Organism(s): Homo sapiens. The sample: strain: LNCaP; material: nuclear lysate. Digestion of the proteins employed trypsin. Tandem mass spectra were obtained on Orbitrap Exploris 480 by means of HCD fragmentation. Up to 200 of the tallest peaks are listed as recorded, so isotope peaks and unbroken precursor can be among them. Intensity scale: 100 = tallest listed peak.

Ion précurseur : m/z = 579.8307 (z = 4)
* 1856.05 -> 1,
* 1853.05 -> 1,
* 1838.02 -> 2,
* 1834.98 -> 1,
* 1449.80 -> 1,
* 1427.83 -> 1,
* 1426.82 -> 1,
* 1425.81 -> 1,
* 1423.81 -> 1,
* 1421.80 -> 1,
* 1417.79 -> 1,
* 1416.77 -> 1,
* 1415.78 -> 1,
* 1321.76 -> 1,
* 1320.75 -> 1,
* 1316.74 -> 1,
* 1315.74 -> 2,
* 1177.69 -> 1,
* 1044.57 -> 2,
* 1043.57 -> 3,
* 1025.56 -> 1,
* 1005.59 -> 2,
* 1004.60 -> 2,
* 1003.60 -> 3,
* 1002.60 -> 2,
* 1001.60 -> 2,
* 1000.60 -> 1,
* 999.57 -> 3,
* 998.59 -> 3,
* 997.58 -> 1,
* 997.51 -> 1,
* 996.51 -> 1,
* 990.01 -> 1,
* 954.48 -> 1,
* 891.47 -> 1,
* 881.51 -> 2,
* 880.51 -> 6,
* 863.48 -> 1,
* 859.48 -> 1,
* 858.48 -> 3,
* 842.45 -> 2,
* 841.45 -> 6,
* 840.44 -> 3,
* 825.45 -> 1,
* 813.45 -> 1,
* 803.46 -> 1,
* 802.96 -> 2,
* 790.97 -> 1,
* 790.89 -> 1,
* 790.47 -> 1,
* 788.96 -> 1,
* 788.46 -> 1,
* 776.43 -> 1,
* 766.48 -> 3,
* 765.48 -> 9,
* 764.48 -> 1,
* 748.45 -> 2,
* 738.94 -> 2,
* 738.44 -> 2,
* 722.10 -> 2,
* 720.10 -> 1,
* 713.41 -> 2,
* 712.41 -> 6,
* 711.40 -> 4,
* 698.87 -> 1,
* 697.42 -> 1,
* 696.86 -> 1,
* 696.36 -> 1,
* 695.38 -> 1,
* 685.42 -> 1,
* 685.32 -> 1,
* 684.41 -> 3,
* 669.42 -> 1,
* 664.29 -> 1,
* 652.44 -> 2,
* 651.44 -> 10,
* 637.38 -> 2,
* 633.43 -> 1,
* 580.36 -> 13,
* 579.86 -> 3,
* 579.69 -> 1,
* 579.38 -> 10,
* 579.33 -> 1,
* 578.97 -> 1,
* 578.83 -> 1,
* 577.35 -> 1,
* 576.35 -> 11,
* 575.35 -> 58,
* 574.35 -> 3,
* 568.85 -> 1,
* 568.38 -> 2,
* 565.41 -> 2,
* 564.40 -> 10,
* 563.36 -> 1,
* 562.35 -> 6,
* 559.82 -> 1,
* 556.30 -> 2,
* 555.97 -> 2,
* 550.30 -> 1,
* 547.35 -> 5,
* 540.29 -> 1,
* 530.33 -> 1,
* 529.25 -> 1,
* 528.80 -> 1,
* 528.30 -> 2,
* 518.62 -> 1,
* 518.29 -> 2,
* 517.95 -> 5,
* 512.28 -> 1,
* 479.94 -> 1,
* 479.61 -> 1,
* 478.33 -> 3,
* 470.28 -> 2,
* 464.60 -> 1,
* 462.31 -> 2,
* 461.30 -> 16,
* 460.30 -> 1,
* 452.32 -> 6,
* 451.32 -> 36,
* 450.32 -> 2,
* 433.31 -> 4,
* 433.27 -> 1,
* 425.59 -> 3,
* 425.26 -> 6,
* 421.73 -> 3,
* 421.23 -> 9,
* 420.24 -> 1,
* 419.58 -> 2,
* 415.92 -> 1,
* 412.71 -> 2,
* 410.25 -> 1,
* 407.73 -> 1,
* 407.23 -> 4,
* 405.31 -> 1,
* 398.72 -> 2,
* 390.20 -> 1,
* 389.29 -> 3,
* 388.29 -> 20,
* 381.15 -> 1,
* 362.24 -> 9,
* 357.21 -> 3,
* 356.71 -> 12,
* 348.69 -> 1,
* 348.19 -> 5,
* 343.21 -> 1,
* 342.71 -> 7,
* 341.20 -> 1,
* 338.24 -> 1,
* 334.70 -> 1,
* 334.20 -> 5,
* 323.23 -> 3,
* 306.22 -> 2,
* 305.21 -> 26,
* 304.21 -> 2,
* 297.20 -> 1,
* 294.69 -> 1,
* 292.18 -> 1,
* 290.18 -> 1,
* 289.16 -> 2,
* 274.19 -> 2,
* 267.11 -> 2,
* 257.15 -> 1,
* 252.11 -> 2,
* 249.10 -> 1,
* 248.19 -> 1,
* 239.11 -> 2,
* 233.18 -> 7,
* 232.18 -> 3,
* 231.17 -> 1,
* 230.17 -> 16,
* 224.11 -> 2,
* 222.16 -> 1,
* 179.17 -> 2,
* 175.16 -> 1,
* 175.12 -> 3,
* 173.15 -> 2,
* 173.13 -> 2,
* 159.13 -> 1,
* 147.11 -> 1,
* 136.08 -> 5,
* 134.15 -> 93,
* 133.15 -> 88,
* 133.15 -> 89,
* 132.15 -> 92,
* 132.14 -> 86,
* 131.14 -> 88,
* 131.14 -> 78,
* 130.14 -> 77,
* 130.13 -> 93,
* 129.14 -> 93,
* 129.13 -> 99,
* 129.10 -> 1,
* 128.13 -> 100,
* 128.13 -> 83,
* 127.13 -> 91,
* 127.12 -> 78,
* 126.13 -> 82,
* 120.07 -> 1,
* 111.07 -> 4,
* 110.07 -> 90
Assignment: (+304.21)-GVNHEK(+304.21)YDNSLK(+304.21)
Est. probability: 0.99
Next best: none
PTMs: a TMTpro tag on the N-terminus, a TMTpro tag on K6 and a TMTpro tag on K12; Formula: C84[13C]21H169N21[15N]6O30; Precursor mass error: -5.1 ppm; Source protein: Glyceraldehyde-3-phosphate dehydrogenase (GAPDH, P04406); Termini: one end was not made by the enzyme
Fragment annotation:
* 110.07 = imm(H)
* 111.07 = imm(H) isotope
* 126.13 = tag reporter
* 127.12 = tag reporter
* 127.13 = tag reporter
* 128.13 = tag reporter
* 128.13 = tag reporter
* 129.13 = tag reporter
* 129.14 = tag reporter
* 130.13 = tag reporter
* 130.14 = tag reporter
* 131.14 = tag reporter
* 131.14 = tag reporter
* 132.14 = tag reporter
* 132.15 = tag reporter
* 133.15 = tag reporter
* 133.15 = tag reporter
* 134.15 = tag reporter
* 136.08 = imm(Y)
* 224.11 = internal-NH-CO
* 239.11 = internal-HE-CO
* 249.10 = internal-HE-H2O
* 252.11 = internal-NH
* 267.11 = internal-HE
* 305.21 = cleaved tag
* 306.22 = cleaved tag isotope
* 348.19 = b4-NH3++
* 348.69 = b4-NH3++ isotope
* 356.71 = b4++
* 357.21 = b4++ isotope
* 362.24 = b1
* 381.15 = internal-NHE
* 412.71 = b5-NH3++
* 421.23 = b5++
* 421.73 = b5++ isotope
* 425.26 = b6+++
* 425.59 = b6+++ isotope
* 433.31 = a2
* 451.32 = y1
* 452.32 = y1 isotope
* 461.30 = b2
* 462.31 = b2 isotope
* 479.61 = b7+++
* 479.94 = b7+++ isotope
* 517.95 = b8+++
* 518.29 = b8+++ isotope
* 518.62 = b8+++ 2nd isotope
* 547.35 = a3
* 555.97 = b9+++
* 556.30 = b9+++ isotope
* 562.35 = internal-EK(+304.21)
* 563.36 = internal-EK(+304.21) isotope
* 564.40 = y2
* 565.41 = y2 isotope
* 575.35 = b3
* 576.35 = b3 isotope
* 577.35 = b3 2nd isotope
* 633.43 = y3-H2O
* 637.38 = b6++
* 651.44 = y3
* 652.44 = y3 isotope
* 684.41 = a4
* 685.42 = a4 isotope
* 695.38 = b4-NH3
* 711.40 = internal-K(+304.21)YD
* 712.41 = b4
* 713.41 = b4 isotope
* 738.44 = y7++
* 738.94 = y7++ isotope
* 748.45 = y4-NH3
* 765.48 = y4
* 766.48 = y4 isotope
* 776.43 = b8++
* 802.96 = y8++
* 803.46 = y8++ isotope
* 813.45 = a5
* 825.45 = internal-K(+304.21)YDN
* 840.44 = internal-EK(+304.21)YD
* 841.45 = b5
* 842.45 = b5 isotope
* 863.48 = y5-NH3
* 880.51 = y5
* 881.51 = y5 isotope
* 1025.56 = y6-H2O
* 1043.57 = y6
* 1044.57 = y6 isotope
* 1838.02 = y10-H2O